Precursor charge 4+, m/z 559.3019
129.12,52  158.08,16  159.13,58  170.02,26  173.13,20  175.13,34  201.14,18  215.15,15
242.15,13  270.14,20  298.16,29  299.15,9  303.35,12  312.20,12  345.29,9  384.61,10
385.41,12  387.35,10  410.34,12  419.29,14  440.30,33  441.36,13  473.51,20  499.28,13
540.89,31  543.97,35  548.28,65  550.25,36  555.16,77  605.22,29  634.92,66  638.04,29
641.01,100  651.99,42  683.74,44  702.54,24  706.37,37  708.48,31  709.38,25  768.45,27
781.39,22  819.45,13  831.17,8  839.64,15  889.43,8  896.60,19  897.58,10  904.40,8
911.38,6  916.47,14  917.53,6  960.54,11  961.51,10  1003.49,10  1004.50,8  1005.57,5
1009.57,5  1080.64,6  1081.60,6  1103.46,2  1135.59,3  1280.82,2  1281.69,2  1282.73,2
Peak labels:
158.08	b2++ or y1-NH3
159.13	W immonium
175.13	y1
298.16	b2-NH3
303.35	y2
440.30	y3
441.36	y3 iso1
473.51	y12+++
540.89	y9++
555.16	precursor-H2O++++
641.01	y11++ or y16+++
683.74	y17+++
768.45	y6
839.64	y14++
889.43	b15-NH3++ or b15-H2O++
896.60	y7
897.58	y7 iso1
960.54	y16++
1009.57	y8
1080.64	y9
1280.82	y11
1281.69	y11 iso1
Leading candidate: WKELEMHSLALQNTLHKR - secure, 99%
Modifications: none | Formula: C99H160N30O27S | Calculated monoisotopic mass: 2233.1790 Da | Error: -0.2 ppm | Organism: Mus musculus | Measured neutral mass: 2233.178 Da

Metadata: The material is from Mus musculus. The sample: strain: TX1072 female embryonic stem cell line or derived clone; material: embryonic stem cell nuclear extract; extract: anti-FLAG immunoprecipitation, on-bead digest. Enzyme: trypsin. The fragmentation method was HCD, and the measurements were made on Orbitrap Fusion. The fragment scans are low resolution (about ±0.5 m/z).